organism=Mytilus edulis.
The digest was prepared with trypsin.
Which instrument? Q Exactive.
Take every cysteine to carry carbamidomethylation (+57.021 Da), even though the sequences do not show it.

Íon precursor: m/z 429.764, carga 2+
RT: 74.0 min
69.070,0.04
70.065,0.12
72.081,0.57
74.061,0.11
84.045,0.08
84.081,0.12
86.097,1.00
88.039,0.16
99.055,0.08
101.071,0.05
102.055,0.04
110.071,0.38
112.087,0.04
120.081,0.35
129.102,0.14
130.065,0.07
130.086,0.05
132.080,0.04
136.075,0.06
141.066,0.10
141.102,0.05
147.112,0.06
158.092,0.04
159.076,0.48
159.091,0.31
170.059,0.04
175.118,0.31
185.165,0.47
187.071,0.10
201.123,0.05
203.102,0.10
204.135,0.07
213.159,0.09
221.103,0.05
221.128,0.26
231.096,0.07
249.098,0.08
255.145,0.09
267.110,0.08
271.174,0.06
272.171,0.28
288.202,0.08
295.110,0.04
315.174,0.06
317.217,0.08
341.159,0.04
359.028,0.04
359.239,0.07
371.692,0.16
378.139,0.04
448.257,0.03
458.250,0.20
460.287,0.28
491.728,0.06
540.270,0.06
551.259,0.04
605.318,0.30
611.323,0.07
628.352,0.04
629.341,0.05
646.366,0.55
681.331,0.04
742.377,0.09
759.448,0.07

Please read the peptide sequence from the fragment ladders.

A precursor at m/z 429.764 with charge 2+ means a neutral mass of 857.513 Da.

y series, read from the C-terminus, starting from water plus a proton (19.018):
y1 175.118: +156.100 = R
y2 288.202: +113.084 = L/I
y3 359.239: +71.037 = A
y4 460.287: +101.048 = T
y5 646.366: +186.079 = W
y6 759.448: +113.082 = L/I
Subtract the last y ion from the whole peptide (MH+): 99.07 = V

So the match is VLWTAIR, and its mass works out to 857.512 Da. The ladders do not distinguish L from I.

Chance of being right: 99%
Explained peaks: {"72.081": "Imm-V", "74.061": "Imm-T", "86.097": "Imm-L/I", "112.087": "Imm-R-NH3", "158.092": "y1-NH3", "159.091": "Imm-W", "175.118": "y1", "185.165": "a2", "213.159": "b2", "271.174": "y2-NH3", "288.202": "y2", "315.174": "y5-NH3 2+", "359.239": "y3", "460.287": "y4", "628.352": "y5-H2O", "629.341": "y5-NH3", "646.366": "y5", "759.448": "y6"}